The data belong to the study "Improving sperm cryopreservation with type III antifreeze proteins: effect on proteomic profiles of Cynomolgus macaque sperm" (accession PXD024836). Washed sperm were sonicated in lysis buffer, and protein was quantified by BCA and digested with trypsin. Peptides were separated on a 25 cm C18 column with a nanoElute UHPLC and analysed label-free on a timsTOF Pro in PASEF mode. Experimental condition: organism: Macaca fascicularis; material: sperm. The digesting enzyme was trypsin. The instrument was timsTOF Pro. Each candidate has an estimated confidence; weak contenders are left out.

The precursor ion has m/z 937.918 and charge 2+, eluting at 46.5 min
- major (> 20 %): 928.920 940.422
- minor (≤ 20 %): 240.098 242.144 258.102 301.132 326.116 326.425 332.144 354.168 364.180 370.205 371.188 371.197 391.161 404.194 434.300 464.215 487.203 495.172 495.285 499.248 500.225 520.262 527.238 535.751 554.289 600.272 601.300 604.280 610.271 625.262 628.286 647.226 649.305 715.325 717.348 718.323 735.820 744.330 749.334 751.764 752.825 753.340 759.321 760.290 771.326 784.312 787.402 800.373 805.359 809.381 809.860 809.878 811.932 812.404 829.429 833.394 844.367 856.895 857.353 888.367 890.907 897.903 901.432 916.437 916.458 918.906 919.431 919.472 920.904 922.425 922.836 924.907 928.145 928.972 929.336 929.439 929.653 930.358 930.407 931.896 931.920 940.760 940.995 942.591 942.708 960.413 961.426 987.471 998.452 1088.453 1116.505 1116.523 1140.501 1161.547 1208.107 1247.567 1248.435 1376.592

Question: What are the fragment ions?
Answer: b2-H2O+ at 240.098, b2+ at 258.102, b3-NH3+ at 354.168, int QIQ at 370.205, int IQE at 371.188, b3+ at 371.197, int ENF at 391.161, b4+ at 499.248, b5-H2O+ at 610.271, b5+ at 628.286, y12-NH3++ at 744.330, y12++ at 752.825, b6+ at 759.321, y6+ at 787.402, y13-H2O++ at 800.373, y13++ at 809.381, y13++ 13C at 809.878, b7+ at 888.367, y7+ at 916.458, p-H2O++ at 928.920, y8+ at 987.471, b9+ at 1088.453, y9+ at 1116.523, y10+ at 1247.567, y11+ at 1376.592

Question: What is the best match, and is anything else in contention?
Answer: EQIQEMEAELENFHK, very strong, 99%